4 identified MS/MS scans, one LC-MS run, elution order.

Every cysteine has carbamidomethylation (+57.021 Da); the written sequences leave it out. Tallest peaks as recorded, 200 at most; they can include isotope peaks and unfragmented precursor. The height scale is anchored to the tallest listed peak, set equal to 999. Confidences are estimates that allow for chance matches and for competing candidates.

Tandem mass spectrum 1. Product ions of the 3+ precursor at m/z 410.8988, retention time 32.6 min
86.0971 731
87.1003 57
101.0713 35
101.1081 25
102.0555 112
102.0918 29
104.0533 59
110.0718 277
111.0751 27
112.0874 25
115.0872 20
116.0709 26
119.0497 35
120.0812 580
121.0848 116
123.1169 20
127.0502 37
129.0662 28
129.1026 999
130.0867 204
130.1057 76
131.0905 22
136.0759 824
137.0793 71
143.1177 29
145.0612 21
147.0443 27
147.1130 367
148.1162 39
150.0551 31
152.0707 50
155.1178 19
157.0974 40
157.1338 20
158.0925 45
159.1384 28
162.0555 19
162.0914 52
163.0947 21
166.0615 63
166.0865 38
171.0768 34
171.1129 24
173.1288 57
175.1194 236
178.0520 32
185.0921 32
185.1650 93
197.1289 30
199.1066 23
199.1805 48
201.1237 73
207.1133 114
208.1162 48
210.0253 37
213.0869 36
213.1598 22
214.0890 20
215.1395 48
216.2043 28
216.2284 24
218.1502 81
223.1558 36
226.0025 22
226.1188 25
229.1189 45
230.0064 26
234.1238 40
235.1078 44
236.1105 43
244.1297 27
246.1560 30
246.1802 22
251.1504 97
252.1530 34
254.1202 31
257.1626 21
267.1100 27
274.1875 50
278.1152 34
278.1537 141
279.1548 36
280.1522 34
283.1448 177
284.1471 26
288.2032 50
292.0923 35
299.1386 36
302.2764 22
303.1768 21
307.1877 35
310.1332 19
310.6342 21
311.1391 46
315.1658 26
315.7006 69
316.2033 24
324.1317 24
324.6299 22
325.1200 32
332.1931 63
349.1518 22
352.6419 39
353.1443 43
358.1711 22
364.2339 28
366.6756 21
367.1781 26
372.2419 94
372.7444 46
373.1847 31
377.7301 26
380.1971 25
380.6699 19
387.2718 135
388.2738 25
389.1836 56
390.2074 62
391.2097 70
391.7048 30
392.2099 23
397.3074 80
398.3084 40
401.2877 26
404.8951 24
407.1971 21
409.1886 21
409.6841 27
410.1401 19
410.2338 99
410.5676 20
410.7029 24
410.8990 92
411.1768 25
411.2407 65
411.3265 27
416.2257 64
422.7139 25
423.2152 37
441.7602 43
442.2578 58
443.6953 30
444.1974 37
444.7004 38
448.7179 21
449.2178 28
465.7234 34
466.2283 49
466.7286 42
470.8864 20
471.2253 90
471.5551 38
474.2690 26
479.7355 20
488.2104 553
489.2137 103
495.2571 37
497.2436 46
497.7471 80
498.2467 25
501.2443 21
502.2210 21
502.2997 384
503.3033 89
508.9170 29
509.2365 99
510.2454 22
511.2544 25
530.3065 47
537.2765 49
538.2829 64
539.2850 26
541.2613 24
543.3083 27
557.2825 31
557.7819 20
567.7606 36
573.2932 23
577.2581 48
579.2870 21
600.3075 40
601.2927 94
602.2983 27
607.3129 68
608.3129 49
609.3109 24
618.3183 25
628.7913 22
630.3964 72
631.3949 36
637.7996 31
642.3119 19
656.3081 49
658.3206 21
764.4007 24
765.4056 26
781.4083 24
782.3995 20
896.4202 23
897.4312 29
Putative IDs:
1) SREDLKDLVR (prob. 99%)
Modifications: none
Bond coverage: 7 of 9
What each peak is:
175.1194 y1
274.1875 y2
387.2718 y3
502.2997 y4
630.3964 y5
315.7006 y5++
372.2419 y6++
373.1847 b3
488.2104 b4
601.2927 b5
422.7139 b7++
158.0925 y1-NH3
257.1626 y2-NH3
307.1877 y5-NH3++
404.8951 prec-H2O+++
410.8990 prec+++
86.0971 immonium L/I
101.1081 immonium K
102.0555 immonium E
112.0874 immonium R-NH3
87.1003 immonium L/I isotope
316.2033 y5++ isotope
372.7444 y6++ isotope
388.2738 y3 isotope
489.2137 b4 isotope
503.3033 y4 isotope
602.2983 b5 isotope
631.3949 y5 isotope

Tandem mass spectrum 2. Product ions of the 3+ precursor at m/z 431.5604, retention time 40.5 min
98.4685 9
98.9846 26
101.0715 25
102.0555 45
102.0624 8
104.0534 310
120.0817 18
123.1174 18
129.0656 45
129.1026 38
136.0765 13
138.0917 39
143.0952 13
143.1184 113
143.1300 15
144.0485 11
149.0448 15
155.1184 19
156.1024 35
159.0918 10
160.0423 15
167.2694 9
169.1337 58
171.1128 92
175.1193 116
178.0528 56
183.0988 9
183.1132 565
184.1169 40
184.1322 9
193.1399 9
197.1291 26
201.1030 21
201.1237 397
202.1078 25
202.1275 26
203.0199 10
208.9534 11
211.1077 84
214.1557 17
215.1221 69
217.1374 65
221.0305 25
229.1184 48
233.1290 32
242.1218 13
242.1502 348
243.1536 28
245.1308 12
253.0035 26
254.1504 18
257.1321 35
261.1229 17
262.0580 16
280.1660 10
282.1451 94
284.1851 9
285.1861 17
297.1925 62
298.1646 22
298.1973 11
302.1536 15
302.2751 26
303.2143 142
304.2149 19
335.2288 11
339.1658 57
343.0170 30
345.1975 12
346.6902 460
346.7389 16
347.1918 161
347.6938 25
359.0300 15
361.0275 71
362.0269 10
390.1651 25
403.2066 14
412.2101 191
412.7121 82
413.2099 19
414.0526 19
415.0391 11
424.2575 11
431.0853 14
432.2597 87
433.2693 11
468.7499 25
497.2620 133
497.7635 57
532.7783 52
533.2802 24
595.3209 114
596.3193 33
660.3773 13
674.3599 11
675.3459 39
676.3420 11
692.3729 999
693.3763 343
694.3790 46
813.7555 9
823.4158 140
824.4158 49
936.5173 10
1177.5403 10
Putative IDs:
1) EVAGLMPYEKR (prob. 99%)
Modifications: none
Bond coverage: 8 of 10
What each peak is:
175.1193 y1
303.2143 y2
595.3209 y4
298.1646 y4++
692.3729 y5
346.6902 y5++
823.4158 y6
412.2101 y6++
468.7499 y7++
497.2620 y8++
532.7783 y9++
229.1184 b2
674.3599 y5-H2O
675.3459 y5-NH3
403.2066 y6-H2O++
211.1077 b2-H2O
282.1451 b3-H2O
339.1658 b4-H2O
102.0555 a1
201.1237 a2
101.0715 int(AG-CO)
129.0656 int(AG)
143.1184 int(VA-CO)
171.1128 int(VA)
217.1374 int(LM-CO)
233.1290 int(PY-CO)
242.1502 int(AGL)
245.1308 int(LM)
261.1229 int(PY)
302.1536 int(GLM)
390.1651 int(PYE)
104.0534 immonium M
136.0765 immonium Y
202.1275 a2 isotope
243.1536 int(AGL) isotope
304.2149 y2 isotope
347.1918 y5++ isotope
347.6938 y5++ 2nd isotope
412.7121 y6++ isotope
413.2099 y6++ 2nd isotope
497.7635 y8++ isotope
533.2802 y9++ isotope
596.3193 y4 isotope
693.3763 y5 isotope
694.3790 y5 2nd isotope
824.4158 y6 isotope

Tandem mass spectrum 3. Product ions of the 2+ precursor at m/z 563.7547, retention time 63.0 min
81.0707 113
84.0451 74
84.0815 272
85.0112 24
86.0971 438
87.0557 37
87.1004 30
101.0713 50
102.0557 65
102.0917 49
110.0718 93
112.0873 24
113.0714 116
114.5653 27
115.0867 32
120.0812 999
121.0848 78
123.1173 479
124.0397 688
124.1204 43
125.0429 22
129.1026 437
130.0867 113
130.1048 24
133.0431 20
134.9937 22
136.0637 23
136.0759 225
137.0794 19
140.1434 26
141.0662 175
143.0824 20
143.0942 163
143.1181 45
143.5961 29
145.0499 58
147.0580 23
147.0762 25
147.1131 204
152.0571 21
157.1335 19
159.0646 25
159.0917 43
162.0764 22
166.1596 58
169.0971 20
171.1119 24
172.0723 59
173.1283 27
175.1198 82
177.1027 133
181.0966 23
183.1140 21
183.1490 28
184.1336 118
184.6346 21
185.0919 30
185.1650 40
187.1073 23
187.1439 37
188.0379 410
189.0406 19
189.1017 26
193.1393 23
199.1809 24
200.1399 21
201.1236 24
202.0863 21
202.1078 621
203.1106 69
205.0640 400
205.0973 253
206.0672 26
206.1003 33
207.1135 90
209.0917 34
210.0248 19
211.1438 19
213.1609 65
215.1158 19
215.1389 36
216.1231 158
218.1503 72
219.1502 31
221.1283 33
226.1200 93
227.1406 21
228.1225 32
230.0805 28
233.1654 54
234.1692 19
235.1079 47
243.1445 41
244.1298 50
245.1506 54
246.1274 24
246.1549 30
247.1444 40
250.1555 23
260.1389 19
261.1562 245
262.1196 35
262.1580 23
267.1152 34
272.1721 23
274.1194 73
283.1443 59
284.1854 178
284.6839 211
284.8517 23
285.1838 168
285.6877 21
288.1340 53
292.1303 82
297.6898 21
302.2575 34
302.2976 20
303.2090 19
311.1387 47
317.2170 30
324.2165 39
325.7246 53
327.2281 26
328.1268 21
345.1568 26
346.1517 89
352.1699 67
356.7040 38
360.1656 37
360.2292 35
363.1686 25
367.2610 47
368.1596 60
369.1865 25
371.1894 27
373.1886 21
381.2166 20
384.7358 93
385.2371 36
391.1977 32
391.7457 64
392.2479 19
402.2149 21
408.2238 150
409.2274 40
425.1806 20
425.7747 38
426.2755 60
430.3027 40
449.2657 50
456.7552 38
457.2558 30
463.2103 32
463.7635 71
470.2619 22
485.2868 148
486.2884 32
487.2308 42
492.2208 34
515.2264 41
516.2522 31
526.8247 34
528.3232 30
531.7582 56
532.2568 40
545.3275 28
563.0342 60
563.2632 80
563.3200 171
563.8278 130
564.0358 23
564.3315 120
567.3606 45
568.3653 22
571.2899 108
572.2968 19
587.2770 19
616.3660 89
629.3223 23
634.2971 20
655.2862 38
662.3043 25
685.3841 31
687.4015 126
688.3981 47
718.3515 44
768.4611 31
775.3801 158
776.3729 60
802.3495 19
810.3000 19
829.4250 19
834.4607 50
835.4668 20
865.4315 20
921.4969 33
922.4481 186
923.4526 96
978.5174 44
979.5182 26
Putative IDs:
1) GM[Oxidation]FGFYFNK (prob. 99%)
Modifications: oxidation on M2
Bond coverage: 7 of 8
What each peak is:
147.1131 y1
261.1562 y2
408.2238 y3
571.2899 y4
718.3515 y5
775.3801 y6
922.4481 y7
205.0640 b2
129.1026 y1-H2O
130.0867 y1-NH3
243.1445 y2-H2O
244.1298 y2-NH3
391.1977 y3-NH3
141.0662 b2-CH4SO
288.1340 b3-CH4SO
345.1568 b4-CH4SO
655.2862 b6-CH4SO
531.7582 prec-CH4SO++
368.1596 int(GFY)
425.1806 int(YFN)
515.2264 int(FGFY)
84.0815 immonium K-NH3
87.0557 immonium N
120.0812 immonium F
136.0759 immonium Y
121.0848 immonium F isotope
130.1048 y1-H2O isotope
137.0794 immonium Y isotope
206.0672 b2 isotope
262.1580 y2 isotope
409.2274 y3 isotope
532.2568 prec-CH4SO++ isotope
572.2968 y4 isotope
923.4526 y7 isotope

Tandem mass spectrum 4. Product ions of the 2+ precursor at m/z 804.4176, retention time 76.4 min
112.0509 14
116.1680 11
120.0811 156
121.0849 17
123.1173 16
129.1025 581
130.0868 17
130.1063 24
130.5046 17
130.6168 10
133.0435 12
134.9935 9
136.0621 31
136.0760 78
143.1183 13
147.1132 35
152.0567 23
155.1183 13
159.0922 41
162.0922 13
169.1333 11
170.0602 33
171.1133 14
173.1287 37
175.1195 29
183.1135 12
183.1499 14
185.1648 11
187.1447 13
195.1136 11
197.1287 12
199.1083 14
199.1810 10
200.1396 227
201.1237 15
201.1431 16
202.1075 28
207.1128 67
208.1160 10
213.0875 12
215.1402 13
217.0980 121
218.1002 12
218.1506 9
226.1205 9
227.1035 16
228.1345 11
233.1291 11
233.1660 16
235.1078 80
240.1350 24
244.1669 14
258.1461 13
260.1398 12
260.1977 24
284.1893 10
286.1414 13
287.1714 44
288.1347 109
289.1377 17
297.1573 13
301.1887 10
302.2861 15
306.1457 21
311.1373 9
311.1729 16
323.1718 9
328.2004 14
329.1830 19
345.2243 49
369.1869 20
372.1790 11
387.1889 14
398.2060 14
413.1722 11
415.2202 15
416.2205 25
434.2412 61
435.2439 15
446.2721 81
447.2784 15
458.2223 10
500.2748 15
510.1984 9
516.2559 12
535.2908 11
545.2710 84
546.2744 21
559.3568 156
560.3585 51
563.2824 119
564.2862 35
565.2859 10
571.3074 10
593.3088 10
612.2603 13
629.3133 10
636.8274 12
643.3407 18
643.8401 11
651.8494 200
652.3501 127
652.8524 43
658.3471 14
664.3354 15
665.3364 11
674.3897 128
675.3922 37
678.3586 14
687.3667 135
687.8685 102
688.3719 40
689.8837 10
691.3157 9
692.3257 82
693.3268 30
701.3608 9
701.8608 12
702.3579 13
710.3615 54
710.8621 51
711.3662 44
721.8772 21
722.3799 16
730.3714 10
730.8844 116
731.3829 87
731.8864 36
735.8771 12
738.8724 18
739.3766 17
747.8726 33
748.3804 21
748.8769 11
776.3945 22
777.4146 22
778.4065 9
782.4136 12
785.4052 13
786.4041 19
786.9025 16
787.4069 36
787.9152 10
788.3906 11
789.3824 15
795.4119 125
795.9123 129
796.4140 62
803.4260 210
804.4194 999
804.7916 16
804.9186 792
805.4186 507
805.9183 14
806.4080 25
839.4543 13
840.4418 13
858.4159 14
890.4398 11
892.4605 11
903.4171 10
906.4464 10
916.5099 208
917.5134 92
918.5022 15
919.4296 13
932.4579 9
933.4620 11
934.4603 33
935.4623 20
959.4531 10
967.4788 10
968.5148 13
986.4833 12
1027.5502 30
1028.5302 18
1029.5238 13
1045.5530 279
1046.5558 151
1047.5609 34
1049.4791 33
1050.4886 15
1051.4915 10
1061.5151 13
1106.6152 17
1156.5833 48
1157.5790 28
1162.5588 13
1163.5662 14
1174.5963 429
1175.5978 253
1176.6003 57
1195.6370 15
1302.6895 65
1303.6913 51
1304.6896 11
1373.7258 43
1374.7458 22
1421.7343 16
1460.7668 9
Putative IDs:
1) FSAKEELEDLTRGL (prob. 99%)
Modifications: none
Bond coverage: 12 of 13
What each peak is:
345.2243 y3
446.2721 y4
559.3568 y5
674.3897 y6
916.5099 y8
1045.5530 y9
1174.5963 y10
1302.6895 y11
651.8494 y11++
1373.7258 y12
687.3667 y12++
1460.7668 y13
730.8844 y13++
235.1078 b2
306.1457 b3
434.2412 b4
563.2824 b5
692.3257 b6
934.4603 b8
1049.4791 b9
1162.5588 b10
710.3615 b12++
738.8724 b13++
171.1133 y2-H2O
328.2004 y3-NH3
786.4041 y7-NH3
1027.5502 y9-H2O
1028.5302 y9-NH3
1156.5833 y10-H2O
643.3407 y11-NH3++
678.3586 y12-H2O++
721.8772 y13-H2O++
217.0980 b2-H2O
288.1347 b3-H2O
545.2710 b5-H2O
787.4069 b7-H2O
788.3906 b7-NH3
701.3608 b12-H2O++
207.1128 a2
535.2908 a5
664.3354 a6
795.4119 prec-H2O++
804.4194 prec++
187.1447 int(LT-CO)
197.1287 int(LT-H2O)
200.1396 int(AK)
215.1402 int(LT)
240.1350 int(KE-H2O)
258.1461 int(KE)
287.1714 int(SAK)
311.1729 int(AKE-H2O)
329.1830 int(AKE)
372.1790 int(EEL)
387.1889 int(KEE)
458.2223 int(AKEE)
500.2748 int(KEEL)
120.0811 immonium F
121.0849 immonium F isotope
201.1431 int(AK) isotope
208.1160 a2 isotope
218.1002 b2-H2O isotope
289.1377 b3-H2O isotope
435.2439 b4 isotope
447.2784 y4 isotope
546.2744 b5-H2O isotope
560.3585 y5 isotope
564.2862 b5 isotope
565.2859 b5 2nd isotope
643.8401 y11-NH3++ isotope
652.3501 y11++ isotope
652.8524 y11++ 2nd isotope
665.3364 a6 isotope
675.3922 y6 isotope
687.8685 y12++ isotope
688.3719 y12++ 2nd isotope
693.3268 b6 isotope
701.8608 b12-H2O++ isotope
702.3579 b12-H2O++ 2nd isotope
710.8621 b12++ isotope
711.3662 b12++ 2nd isotope
722.3799 y13-H2O++ isotope
731.3829 y13++ isotope
731.8864 y13++ 2nd isotope
739.3766 b13++ isotope
795.9123 prec-H2O++ isotope
796.4140 prec-H2O++ 2nd isotope
804.9186 prec++ isotope
805.4186 prec++ 2nd isotope
805.9183 prec++ 3rd isotope
917.5134 y8 isotope
935.4623 b8 isotope
1046.5558 y9 isotope
1047.5609 y9 2nd isotope
1050.4886 b9 isotope
1051.4915 b9 2nd isotope
1157.5790 y10-H2O isotope
1163.5662 b10 isotope
1175.5978 y10 isotope
1176.6003 y10 2nd isotope
1303.6913 y11 isotope
1304.6896 y11 2nd isotope

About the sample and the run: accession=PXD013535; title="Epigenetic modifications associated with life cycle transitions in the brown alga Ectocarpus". Material from Ectocarpus siliculosus was analysed. The sample: strain: Ec32; material: histones from isolated nuclei; extract: acid-extracted histones, SDS-PAGE gel band, protease digest. The peptides come from proteins digested with trypsin. Instrument used: Q Exactive HF-X. Fragmentation used: HCD.